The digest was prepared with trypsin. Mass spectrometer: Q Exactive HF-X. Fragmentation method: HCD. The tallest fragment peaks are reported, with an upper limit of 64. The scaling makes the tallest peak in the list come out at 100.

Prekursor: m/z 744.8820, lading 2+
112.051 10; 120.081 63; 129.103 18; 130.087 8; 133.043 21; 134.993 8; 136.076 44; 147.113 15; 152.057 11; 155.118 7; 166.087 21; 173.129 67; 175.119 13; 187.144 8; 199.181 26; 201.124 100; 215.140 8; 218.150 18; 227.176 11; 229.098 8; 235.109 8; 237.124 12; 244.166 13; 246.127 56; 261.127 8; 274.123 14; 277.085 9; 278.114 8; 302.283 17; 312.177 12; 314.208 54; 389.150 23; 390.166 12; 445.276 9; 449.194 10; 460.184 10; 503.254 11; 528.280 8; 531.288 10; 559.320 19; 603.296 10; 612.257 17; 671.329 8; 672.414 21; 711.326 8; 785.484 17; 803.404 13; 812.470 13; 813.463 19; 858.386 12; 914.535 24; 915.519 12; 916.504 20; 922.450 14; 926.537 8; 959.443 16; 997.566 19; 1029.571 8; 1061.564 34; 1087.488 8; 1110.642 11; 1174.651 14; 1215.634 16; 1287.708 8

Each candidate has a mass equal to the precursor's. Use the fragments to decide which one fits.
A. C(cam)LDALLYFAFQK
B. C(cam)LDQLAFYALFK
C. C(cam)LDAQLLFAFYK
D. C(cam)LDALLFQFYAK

The answer is D. For the b and y ions, the match counts are 8 for A, 4 for B, 7 for C and 10 for D.

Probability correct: 99%
Peak annotations: 147.113: y1, 218.150: y2, 528.280: y4, 803.404: y6, 916.504: y7, 1029.571: y8, 1215.634: y10, 274.123: b2, 389.150: b3, 460.184: b4, 129.103: y1-18, 130.087: y1-17, 201.124: y2-17, 133.043: a1, 246.127: a2, 120.081: immonium F, 136.076: immonium Y
Likely co-fragmented peptide: TVLIM(ox)ELINNIAK (2+, m/z 744.43): 314.208: b3, 445.276: y4, 559.320: y5, 785.484: y7, 914.535: y8, 1061.564: y9, 1174.651: y10